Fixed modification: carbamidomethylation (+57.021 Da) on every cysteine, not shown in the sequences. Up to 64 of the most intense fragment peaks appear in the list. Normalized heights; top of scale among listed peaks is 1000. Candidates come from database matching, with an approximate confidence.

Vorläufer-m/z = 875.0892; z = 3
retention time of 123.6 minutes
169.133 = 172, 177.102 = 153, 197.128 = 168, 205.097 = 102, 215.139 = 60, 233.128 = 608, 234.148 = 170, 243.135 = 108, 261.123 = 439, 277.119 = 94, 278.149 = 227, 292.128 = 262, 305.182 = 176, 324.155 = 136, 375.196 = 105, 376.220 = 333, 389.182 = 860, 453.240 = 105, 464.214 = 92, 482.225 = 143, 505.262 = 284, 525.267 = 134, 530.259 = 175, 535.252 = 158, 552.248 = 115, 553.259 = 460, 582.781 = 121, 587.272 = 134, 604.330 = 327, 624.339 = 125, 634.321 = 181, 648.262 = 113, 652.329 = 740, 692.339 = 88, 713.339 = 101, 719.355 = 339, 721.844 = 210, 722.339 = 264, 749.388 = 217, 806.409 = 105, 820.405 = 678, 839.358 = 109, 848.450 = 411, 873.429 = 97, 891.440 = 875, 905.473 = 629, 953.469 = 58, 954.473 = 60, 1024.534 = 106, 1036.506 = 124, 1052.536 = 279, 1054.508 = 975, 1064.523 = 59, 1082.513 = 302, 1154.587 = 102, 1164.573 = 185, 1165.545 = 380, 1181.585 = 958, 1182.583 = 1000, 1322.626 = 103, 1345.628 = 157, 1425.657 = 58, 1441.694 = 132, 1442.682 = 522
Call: VPPEGTAPVGFEPYQYATDVEAASK
Est. probability: 95%
Elemental formula: C119H175N27O40 | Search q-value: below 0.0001 | Protein: Cytochrome c domain-containing protein (B9G79_10820, A0A1Z3N971) | Residues: 62-86 | Species: Bdellovibrio bacteriovorus | Order not shown by the fragments: V1-P2, E4-A7, A23-K25
Assignments:
169.133 = 172 a2, 177.102 = 153 GF-CO internal, 197.128 = 168 b2, 205.097 = 102 GF internal, 215.139 = 60 ?, 233.128 = 608 PY-CO internal, 234.148 = 170 ?, 243.135 = 108 ?, 261.123 = 439 PY internal, 277.119 = 94 FE internal, 278.149 = 227 ?, 292.128 = 262 YQ internal, 305.182 = 176 y3, 324.155 = 136 PPE internal, 375.196 = 105 ?, 376.220 = 333 y4, 389.182 = 860 PYQ internal, 453.240 = 105 ?, 464.214 = 92 QYAT internal, 482.225 = 143 PPEGT internal, 505.262 = 284 y5, 525.267 = 134 ?, 530.259 = 175 PVGFE internal, 535.252 = 158 ?, 552.248 = 115 PYQY internal, 553.259 = 460 PPEGTA internal, 582.781 = 121 y11-H2O++, 587.272 = 134 ?, 604.330 = 327 y6, 624.339 = 125 a7, 634.321 = 181 b7-H2O, 648.262 = 113 ?, 652.329 = 740 b7, 692.339 = 88 ?, 713.339 = 101 ?, 719.355 = 339 y7, 721.844 = 210 y13++, 722.339 = 264 y13++ iso1, 749.388 = 217 b8, 806.409 = 105 ?, 820.405 = 678 y8, 839.358 = 109 ?, 848.450 = 411 b9, 873.429 = 97 y9-H2O, 891.440 = 875 y9, 905.473 = 629 b10, 953.469 = 58 ?, 954.473 = 60 ?, 1024.534 = 106 ?, 1036.506 = 124 ?, 1052.536 = 279 b11, 1054.508 = 975 y10, 1064.523 = 59 ?, 1082.513 = 302 ?, 1154.587 = 102 ?, 1164.573 = 185 ?, 1165.545 = 380 y22++, 1181.585 = 958 b12, 1182.583 = 1000 b12 iso1, 1322.626 = 103 ?, 1345.628 = 157 y12, 1425.657 = 58 y13-NH3, 1441.694 = 132 b14, 1442.682 = 522 y13

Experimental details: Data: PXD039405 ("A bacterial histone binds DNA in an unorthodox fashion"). Protease: trypsin. The fragments were produced by HCD.